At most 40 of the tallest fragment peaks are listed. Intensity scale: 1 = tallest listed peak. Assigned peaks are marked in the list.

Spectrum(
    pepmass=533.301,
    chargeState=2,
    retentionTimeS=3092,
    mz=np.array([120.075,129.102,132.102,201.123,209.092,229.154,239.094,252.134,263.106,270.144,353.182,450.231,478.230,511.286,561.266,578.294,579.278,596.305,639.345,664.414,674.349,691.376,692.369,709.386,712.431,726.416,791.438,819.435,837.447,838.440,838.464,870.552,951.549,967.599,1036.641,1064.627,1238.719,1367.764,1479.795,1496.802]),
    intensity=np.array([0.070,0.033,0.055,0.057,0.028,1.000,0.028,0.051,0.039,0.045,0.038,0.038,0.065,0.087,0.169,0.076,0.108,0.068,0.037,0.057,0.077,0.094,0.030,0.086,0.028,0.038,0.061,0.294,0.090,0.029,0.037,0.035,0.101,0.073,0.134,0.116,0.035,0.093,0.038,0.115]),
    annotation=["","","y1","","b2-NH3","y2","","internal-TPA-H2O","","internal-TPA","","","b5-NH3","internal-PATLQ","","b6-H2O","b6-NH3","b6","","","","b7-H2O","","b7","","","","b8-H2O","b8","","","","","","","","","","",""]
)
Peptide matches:
- QPTPATLQPL [90%]
Theoretical neutral mass: 1064.5866 Da
Explained intensity: 57%
Source protein: POU domain class 2-associating factor 1 (POU2AF1, Q16633)
Protein's organism: Homo sapiens
Observed mass: 1064.587 Da
Order taken from the database: Q1-T6

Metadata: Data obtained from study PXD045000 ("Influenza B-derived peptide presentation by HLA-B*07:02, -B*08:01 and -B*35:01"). Sample origin: Homo sapiens. Conditions of this sample: strain: C1R.B*07:02; material: B-lymphoblastoid cells; genotype: transfected with HLA-B*07:02; treatment: uninfected; extract: HLA class I peptides immunopurified with W6/32 antibody; fraction: pool 6. Protease: none. Source instrument: Q Exactive.